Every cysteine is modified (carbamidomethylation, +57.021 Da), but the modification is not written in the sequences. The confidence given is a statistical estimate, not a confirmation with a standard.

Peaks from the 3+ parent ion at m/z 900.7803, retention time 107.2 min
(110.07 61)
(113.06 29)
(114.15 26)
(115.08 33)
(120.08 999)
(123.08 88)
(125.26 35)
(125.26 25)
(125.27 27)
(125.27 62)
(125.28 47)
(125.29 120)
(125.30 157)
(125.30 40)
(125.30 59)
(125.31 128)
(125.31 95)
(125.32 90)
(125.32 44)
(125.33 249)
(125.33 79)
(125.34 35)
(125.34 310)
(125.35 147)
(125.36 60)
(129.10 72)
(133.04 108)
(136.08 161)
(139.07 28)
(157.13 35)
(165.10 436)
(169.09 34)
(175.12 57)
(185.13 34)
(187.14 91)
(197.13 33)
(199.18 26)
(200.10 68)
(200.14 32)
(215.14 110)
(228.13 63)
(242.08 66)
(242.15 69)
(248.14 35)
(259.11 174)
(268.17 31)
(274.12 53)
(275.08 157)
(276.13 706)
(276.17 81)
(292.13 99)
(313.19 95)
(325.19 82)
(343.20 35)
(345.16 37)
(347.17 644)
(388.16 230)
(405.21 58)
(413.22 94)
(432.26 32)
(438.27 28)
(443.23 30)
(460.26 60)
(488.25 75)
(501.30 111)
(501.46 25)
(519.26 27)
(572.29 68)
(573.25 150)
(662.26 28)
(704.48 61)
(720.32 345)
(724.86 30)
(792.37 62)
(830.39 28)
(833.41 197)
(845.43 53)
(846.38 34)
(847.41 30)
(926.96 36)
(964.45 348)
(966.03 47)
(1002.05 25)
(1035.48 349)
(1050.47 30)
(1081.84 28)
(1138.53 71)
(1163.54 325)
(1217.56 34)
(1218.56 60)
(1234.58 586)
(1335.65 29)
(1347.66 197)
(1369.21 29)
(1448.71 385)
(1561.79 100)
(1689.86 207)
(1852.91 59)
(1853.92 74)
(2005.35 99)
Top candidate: FQALCNLYGAITIAQAMIFCHTR isolated at M+1
Confidence in the match: 0.90
PTMs: only the fixed ones
Chemical formula: C120H187N33O32S3
Intensity explained: 70%
Backbone bonds with an ion: 18 of 22
Measured neutral mass: 2699.319 Da (M+1 peak)
Order not fixed by the main ion series: F1-Q2, C5-L7, G9-A10
What each peak is: H immonium (110.07), F immonium (120.08), C(cam) immonium (133.04), Y immonium (136.08), internal AL-CO (157.13), y1 (175.12), internal AL (185.13), internal IT-CO (187.14), internal IT-H2O (197.13), internal QA (200.10), internal NL-CO (200.14), internal IT (215.14), internal NL (228.13), internal GAI (242.15), a2 (248.14), b2-NH3 (259.11), internal LC (274.12), internal CN (275.08), b2 (276.13), y2 (276.17), internal YGA (292.13), internal QAL (313.19), internal GAIT (343.20), internal ALC (345.16), b3 (347.17), internal LCN (388.16), internal LYGA (405.21), y3 (413.22), a4 (432.26), b4-NH3 (443.23), b4 (460.26), y4 (573.25), y5 (720.32), y12^2+ (724.86), b7-NH3 (830.39), y6 (833.41), y15^2+ (845.43), b7 (847.41), y16^2+ (926.96), y7 (964.45), y8 (1035.48), b9-NH3 (1050.47), b10 (1138.53), y9 (1163.54), y10-NH3 (1217.56), y10-NH3 isotope (1218.56), y10 (1234.58), b12-NH3 (1335.65), y11 (1347.66), y12 (1448.71), y13 (1561.79), y15 (1689.86), y16 (1852.91), y16 isotope (1853.92)

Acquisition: Source organism: Homo sapiens. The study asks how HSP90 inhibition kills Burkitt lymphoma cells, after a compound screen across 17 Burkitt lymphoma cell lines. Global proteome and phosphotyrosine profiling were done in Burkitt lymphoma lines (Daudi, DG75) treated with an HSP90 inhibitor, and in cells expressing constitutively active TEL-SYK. Sample details: material: Burkitt lymphoma cells; extract: phosphotyrosine enrichment; method: Q Exactive LC-MS/MS. The peptides come from proteins digested with trypsin. Fragmentation was done with HCD.